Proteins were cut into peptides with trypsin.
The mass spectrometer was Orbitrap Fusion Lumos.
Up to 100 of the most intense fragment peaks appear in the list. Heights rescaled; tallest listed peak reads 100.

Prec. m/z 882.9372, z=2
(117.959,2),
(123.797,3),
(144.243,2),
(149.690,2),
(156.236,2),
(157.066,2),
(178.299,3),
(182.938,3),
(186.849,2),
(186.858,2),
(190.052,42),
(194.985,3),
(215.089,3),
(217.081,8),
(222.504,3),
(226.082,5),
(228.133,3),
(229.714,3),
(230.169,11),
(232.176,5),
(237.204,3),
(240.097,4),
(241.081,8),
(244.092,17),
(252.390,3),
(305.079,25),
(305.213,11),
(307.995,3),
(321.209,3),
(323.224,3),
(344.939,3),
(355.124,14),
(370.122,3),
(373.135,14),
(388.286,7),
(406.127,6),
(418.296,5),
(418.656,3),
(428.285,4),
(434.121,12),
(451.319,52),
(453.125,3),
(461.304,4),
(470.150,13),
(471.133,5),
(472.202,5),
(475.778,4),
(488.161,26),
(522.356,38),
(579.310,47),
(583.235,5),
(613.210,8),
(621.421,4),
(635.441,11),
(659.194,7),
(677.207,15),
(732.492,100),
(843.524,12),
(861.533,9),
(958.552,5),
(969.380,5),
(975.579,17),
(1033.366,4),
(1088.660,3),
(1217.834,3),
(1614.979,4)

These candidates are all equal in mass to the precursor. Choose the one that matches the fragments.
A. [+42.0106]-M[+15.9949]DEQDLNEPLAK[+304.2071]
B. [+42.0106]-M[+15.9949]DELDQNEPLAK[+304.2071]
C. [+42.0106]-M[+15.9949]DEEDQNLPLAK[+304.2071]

A ([+42.0106]-M[+15.9949]DEQDLNEPLAK[+304.2071]).

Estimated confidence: secure, 99%
Peak labels: 451.319 is y1 | 522.356 is y2 | 635.441 is y3 | 732.492 is y4 | 861.533 is y5 | 975.579 is y6 | 1088.660 is y7 | 190.052 is b1 | 305.079 is b2 | 434.121 is b3 | 677.207 is b5 | 1033.366 is b8 | 843.524 is y5-H2O | 958.552 is y6-NH3 | 241.081 is b2-CH4SO | 370.122 is b3-CH4SO | 613.210 is b5-CH4SO | 659.194 is b5-H2O | 969.380 is b8-CH4SO | 406.127 is a3 | 228.133 is internal LN | 244.092 is internal QD | 355.124 is internal DEQ-H2O | 373.135 is internal DEQ | 472.202 is internal DLNE | 488.161 is internal DEQD | 305.213 is tag ion